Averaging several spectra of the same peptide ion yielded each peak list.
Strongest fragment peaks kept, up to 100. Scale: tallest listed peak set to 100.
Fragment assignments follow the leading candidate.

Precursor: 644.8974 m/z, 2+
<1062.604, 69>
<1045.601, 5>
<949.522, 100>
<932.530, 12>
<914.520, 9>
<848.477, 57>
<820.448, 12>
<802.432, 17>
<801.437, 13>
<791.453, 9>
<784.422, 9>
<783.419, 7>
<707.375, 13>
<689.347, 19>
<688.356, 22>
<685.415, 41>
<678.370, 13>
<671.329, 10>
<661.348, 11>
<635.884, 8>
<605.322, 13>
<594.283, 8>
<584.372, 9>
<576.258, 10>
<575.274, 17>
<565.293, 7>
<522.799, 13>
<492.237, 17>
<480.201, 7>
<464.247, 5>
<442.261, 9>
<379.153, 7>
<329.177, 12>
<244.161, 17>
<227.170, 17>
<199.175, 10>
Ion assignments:
244.161  y2
584.372  y5
685.415  y6
848.477  y7
949.522  y8
1062.604  y9
227.170  b2
932.530  b8
1045.601  b9
522.799  y9-H2O^2
801.437  b7-H2O
802.432  b7-NH3
914.520  b8-H2O
199.175  a2
635.884  p-H2O^2
329.177  internal TNL
379.153  internal YTN
442.261  internal TNLI
480.201  internal TYTN
492.237  internal YTNL
Proposed sequence: LLLTYTNLIPK
Confidence: firm, 99%
Molecular formula: C62H105N13O16
Calculated mass: 1287.7802 Da
Residues the ladder does not order: N7-L8, P10-K11

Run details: Derived from Zea mays. The fragments were produced by CID.